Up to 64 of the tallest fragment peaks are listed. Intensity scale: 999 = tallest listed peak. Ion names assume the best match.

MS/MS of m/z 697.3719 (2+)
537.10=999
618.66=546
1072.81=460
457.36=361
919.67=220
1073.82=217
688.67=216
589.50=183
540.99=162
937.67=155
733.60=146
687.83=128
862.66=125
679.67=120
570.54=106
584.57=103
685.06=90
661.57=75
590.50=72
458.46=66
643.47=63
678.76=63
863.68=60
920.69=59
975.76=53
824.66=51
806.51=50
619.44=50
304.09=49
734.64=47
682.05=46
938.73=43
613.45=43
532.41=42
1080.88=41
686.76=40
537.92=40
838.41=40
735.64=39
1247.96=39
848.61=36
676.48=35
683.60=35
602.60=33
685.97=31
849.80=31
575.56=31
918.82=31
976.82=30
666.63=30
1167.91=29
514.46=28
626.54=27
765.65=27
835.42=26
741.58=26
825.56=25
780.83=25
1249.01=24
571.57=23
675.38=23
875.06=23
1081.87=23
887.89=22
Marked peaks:
ion	m/z
y4	457.36
y5 +I	570.54
y6 +Y	733.60
y7 +E	862.66
y8 +I	975.76
y9 +P	1072.81
y9(2+)	537.10
y10(2+) +Y	618.66
b5	532.41
b6 +E	661.57
b7 +Y	824.66
b8 +I	937.67
b5-H2O	514.46
b6-H2O	643.47
b7-H2O	806.51
b8-H2O	919.67
precursor-H2O(2+)	688.67
y4 isotope	458.46
y5 isotope	571.57
y6 isotope	734.64
b7 isotope	825.56
y7 isotope	863.68
b8-H2O isotope	920.69
b8 isotope	938.73
y8 isotope	976.82
y9 isotope	1073.82
Sequence: ASYPIEYIPNVK
Chance of being right: 99%
Elemental formula: C66H100N14O19; Precursor error: +0.2 ppm; Matched intensity: 69%; Backbone bonds with an ion: 7 of 11; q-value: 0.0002; Precursor neutral mass: 1392.729 Da; Order not fixed by the main ion series: A1-S2, P9-K12

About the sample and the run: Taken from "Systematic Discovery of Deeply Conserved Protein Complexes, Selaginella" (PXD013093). The sample under study is from Selaginella moellendorffii. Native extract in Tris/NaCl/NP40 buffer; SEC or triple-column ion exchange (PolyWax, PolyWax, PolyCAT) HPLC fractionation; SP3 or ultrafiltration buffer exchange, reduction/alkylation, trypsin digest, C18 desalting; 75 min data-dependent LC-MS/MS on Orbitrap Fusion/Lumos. Conditions of this sample: run type: fraction series; material: green tissue; extract: native protein extract, size exclusion chromatography; fraction: SEC fraction 12. The digest was prepared with trypsin. The instrument in this experiment was Orbitrap Fusion Lumos. Expect fragment mass errors of up to 0.5 m/z.